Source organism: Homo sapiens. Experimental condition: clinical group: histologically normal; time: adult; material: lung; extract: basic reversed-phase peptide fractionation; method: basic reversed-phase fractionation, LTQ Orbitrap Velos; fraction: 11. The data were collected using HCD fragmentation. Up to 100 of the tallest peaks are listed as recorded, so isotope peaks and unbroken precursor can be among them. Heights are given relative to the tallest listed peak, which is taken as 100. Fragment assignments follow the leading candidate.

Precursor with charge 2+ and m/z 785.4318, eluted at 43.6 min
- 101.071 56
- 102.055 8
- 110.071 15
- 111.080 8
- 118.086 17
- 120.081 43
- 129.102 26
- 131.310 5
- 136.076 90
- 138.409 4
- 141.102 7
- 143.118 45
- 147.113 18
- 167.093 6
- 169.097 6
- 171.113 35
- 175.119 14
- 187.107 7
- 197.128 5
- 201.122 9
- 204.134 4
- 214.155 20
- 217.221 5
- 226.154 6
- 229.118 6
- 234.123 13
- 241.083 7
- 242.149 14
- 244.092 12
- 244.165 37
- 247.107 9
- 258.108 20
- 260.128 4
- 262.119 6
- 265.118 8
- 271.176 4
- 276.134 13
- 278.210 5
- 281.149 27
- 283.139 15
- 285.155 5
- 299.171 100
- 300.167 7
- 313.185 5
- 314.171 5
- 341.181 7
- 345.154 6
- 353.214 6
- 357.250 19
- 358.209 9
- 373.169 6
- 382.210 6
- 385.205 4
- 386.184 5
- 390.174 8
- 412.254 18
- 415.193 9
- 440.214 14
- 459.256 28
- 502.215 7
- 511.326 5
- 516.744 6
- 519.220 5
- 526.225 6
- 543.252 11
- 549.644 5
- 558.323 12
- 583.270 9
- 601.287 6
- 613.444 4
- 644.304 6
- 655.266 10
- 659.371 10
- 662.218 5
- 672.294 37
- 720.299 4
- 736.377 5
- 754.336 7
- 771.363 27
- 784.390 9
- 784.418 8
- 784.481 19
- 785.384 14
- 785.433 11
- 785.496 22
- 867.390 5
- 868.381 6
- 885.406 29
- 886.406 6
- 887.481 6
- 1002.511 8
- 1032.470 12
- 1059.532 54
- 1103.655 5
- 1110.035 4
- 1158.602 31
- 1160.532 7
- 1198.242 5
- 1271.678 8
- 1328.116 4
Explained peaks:
147.113	y1 +K
244.165	y2 +P
358.209	y3 +N
459.256	y4 +T
558.323	y5 +V
659.371	y6 +T
887.481	y8 +DL
1002.511	y9 +D
1059.532	y10 +G
1158.602	y11 +V
1271.678	y12 +I
171.113	b2 +GI
299.171	b3 +Q
412.254	b4 +I
511.326	b5 +V
129.102	y1-H2O
226.154	y2-H2O
341.181	y3-NH3
143.118	a2
271.176	a3
385.205	internal-IVGD
101.071	Imm-Q
Proposed peptide: GIQIVGDDLTVTNPK - high
Modifications: none | Theoretical neutral mass: 1568.8410 Da | Precursor mass error: +5.1 ppm | Backbone bonds with an ion: 12 of 14 | From protein: Gamma-enolase (ENO2, P09104) | Position in protein: 312-326 | Taxon: Homo sapiens | Observed mass: 1568.849 Da | Residues the ladder does not order: G1-I2, D8-L9